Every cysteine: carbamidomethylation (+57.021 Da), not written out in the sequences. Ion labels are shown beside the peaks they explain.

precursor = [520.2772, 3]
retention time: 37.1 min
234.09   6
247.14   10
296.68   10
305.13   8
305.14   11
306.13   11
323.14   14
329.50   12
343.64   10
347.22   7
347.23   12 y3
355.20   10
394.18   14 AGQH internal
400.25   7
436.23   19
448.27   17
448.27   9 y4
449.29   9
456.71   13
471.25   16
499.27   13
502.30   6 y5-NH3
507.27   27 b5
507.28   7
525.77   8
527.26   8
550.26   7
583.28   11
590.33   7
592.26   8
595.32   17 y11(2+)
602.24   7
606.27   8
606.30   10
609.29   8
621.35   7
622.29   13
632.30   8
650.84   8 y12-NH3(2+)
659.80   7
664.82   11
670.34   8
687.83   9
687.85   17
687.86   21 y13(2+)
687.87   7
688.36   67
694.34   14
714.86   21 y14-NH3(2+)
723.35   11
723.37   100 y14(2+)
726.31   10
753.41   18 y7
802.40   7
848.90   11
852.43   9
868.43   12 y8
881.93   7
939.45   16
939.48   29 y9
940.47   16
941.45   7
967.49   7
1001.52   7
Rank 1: IAGQHIADYAATLSK
How sure: very strong
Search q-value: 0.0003
From protein: Large ribosomal subunit protein uL18 (rpl18, A0ABY6HXU5)
Position in protein: 144-158
Residues whose order the peaks leave open: G3-Q4, Y9-A11, L13-K15

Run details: Origin (species): Candidatus Lokiarchaeum ossiferum. Recorded for this sample: material: formaldehyde-crosslinked cell lysate; treatment: anti-Lokiactin antibody pull-down; extract: immunoprecipitation, on-bead digest. Cleaved with trypsin. Mass spectrometer used: timsTOF HT.